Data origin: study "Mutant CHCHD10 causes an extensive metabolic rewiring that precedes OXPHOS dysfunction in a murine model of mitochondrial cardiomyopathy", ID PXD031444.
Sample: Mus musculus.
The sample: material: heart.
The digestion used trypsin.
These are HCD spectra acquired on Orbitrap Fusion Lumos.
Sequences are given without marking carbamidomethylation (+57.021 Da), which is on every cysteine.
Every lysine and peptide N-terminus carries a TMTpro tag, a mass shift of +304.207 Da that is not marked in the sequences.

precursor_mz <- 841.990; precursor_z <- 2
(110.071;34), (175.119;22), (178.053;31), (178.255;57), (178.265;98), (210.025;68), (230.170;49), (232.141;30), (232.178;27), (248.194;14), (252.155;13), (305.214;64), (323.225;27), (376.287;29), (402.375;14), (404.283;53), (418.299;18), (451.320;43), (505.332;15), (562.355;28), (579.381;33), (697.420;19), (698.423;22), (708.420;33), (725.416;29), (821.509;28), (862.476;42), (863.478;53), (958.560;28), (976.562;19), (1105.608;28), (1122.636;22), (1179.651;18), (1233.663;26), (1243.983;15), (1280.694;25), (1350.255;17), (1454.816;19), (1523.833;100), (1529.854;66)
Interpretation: VTGYHLEQK
Match confidence: very high, 99%
Alternative assignments: none found
Chemical formula: C64[13C]14H125N15[15N]4O21; Monoisotopic mass: 1681.9649 Da; Explained intensity: 35%; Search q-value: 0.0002; From protein: Titin (Ttn, A2ASS6)
Peak labels:
intact tag	305.214
b1	404.283
y1	451.320
b5	862.476
immonium H	110.071
y3	708.420
y2	579.381
b4	725.416
a1	376.287
y5	958.560
y4	821.509
b3	562.355
a4	697.420
b2	505.332